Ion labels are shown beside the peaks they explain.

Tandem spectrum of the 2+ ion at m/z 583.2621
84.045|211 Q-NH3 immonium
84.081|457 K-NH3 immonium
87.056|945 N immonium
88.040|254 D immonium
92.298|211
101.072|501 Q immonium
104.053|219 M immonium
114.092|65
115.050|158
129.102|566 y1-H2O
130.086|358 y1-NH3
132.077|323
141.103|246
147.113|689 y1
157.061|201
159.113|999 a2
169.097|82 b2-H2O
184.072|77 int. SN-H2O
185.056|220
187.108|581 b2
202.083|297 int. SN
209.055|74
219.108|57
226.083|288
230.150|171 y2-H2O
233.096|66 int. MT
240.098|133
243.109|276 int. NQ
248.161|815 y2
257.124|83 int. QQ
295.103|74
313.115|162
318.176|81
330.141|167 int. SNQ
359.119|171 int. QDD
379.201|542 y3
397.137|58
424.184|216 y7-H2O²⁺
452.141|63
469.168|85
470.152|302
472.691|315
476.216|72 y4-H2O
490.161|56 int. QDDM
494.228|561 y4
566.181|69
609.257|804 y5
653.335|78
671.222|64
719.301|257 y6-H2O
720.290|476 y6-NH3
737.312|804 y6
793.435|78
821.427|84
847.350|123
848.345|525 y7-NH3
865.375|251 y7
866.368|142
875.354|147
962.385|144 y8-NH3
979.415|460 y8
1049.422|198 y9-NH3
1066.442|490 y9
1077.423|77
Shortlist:
- VSNQQDDMTK, probability 0.99
Mods: none
Calculated monoisotopic mass: 1164.5081 Da
Precursor mass error: +1.3 ppm
Explained intensity: 78%
Bonds covered: 9 of 9

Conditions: Proteins were cut into peptides with trypsin. Fragmentation by HCD.